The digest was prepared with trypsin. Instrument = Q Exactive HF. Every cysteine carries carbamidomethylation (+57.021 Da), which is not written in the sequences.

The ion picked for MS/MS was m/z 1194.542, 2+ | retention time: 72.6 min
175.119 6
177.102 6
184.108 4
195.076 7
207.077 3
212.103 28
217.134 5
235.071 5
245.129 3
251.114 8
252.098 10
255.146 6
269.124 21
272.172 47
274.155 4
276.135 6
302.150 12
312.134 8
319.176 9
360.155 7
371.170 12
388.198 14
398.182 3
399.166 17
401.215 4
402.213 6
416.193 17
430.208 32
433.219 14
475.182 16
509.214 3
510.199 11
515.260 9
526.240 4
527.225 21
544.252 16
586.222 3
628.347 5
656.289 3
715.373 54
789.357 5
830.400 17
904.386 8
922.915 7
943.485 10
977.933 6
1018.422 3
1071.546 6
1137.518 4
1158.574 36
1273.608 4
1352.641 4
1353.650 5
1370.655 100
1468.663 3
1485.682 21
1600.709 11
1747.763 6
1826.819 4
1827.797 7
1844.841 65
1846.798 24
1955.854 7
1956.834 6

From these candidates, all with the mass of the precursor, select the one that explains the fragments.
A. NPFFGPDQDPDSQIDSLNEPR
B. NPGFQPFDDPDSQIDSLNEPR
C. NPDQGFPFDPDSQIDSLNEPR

B (NPGFQPFDDPDSQIDSLNEPR). b and y ion matches: 16 for A, 23 for B and 16 for C.

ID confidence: confident, 99%
What each peak is:
  175.119 y1+
  184.108 a2+
  195.076 b2-NH3+
  212.103 b2+
  217.134 int(PF-CO)
  245.129 int(PF)
  251.114 b3-H2O+
  252.098 b3-NH3+
  255.146 y2-NH3+
  269.124 b3+
  272.172 y2+
  276.135 int(FQ)
  302.150 int(PGF)
  360.155 int(PFD)
  388.198 a4+
  398.182 b4-H2O+
  399.166 b4-NH3+
  401.215 y3+
  416.193 b4+
  430.208 int(PGFQ)
  475.182 int(PFDD)
  515.260 y4+
  526.240 b5-H2O+
  527.225 b5-NH3+
  544.252 b5+
  628.347 y5+
  656.289 int(PDSQID)
  715.373 y6+
  830.400 y7+
  922.915 y16++
  943.485 y8+
  977.933 y17-H2O++
  1018.422 b9+
  1071.546 y9+
  1137.518 y20++
  1158.574 y10+
  1273.608 y11+
  1352.641 y12-H2O+
  1353.650 y12-H2O+ isotope
  1370.655 y12+
  1468.663 y13-NH3+
  1485.682 y13+
  1600.709 y14+
  1747.763 y15+
  1826.819 y16-H2O+
  1827.797 y16-NH3+
  1844.841 y16+
  1955.854 y17-NH3+